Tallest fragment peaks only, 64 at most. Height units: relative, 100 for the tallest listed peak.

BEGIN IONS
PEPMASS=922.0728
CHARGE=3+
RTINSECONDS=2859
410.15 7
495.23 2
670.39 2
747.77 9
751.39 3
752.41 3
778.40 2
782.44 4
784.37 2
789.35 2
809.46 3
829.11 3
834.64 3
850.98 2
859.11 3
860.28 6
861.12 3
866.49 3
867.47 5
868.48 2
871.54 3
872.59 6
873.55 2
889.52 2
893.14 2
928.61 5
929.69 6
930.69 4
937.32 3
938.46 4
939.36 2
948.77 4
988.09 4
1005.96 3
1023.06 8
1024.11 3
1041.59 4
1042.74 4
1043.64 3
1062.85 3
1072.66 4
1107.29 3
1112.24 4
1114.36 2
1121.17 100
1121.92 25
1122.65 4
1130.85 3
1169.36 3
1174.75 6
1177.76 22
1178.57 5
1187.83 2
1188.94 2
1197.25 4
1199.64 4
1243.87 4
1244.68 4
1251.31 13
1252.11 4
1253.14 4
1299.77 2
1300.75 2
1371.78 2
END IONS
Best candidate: YVM(+15.99)LPVADQYDC(+57.02)ITHYEGSTC(+57.02)PK selected as M+1
Confidence: 70%
Runners-up: YVM(+15.99)LPVADQ(+0.98)YDC(+57.02)ITHYEGSTC(+57.02)PK (prob. 15%); anything else (prob. 15%)
Deamidation and a 13C precursor both add about 1 Da.
Protein's organism: Homo sapiens; Neutral mass: 2763.197 Da (M+1 peak)
Identified fragments, taking the likeliest candidate: 410.15 is b3, 747.77 is y19^3+, 778.40 is y7, 1023.06 is y17^2+, 1072.66 is y18^2+, 1121.17 is y19^2+, 1121.92 is b19-NH3^2+, 1177.76 is y20^2+, 1251.31 is y21^2+

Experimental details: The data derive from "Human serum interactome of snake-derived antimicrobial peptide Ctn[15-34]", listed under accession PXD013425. Sample from Homo sapiens. The protease used was trypsin. These are CID spectra acquired on LTQ Orbitrap Velos. Fragment tolerance: 0.5 m/z.